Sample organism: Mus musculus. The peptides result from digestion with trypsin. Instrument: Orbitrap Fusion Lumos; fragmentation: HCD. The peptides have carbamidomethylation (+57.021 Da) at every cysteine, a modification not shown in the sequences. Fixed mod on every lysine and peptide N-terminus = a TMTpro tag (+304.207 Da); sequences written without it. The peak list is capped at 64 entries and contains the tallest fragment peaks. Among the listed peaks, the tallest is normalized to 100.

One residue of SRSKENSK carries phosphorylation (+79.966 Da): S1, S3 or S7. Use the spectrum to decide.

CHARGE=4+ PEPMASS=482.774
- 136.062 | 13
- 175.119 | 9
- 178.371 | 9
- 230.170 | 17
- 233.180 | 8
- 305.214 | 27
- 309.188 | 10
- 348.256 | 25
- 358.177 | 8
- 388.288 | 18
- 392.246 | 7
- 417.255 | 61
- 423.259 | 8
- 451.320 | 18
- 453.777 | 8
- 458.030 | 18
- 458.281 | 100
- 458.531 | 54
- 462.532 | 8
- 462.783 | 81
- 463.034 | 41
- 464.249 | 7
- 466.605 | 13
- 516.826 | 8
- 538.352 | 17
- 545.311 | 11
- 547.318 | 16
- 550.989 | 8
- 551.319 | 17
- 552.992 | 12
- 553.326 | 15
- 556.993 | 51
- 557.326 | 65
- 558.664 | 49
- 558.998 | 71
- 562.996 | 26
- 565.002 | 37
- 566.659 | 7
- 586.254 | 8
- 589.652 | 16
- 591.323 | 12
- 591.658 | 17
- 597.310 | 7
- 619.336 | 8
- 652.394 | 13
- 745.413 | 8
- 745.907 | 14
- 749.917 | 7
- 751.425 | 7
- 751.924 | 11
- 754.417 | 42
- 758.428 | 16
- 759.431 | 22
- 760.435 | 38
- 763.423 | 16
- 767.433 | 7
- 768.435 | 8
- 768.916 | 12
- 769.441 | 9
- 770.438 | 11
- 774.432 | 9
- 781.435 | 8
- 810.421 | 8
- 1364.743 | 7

b1 at 392.246 and y7^2 at 768.916 can be matched with the modification on S3, but not with it on S1. It is S3, and not S7, that fits y2 at 538.352, y3 at 652.394 and y4 at 781.435. The modification is located at S3, i.e. SRS(+79.97)KENSK.

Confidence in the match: high
Assignments: {"tag ion": 305.214, "b3-H3PO4^2": 309.188, "b3^2": 358.177, "b1": 392.246, "y1": 451.320, "prec-H3PO4^4": 458.281, "prec-H3PO4^4+i": 458.531, "b6^3": 464.249, "y2": 538.352, "y3": 652.394, "y4-H2O": 763.423, "y7^2": 768.916, "y4": 781.435}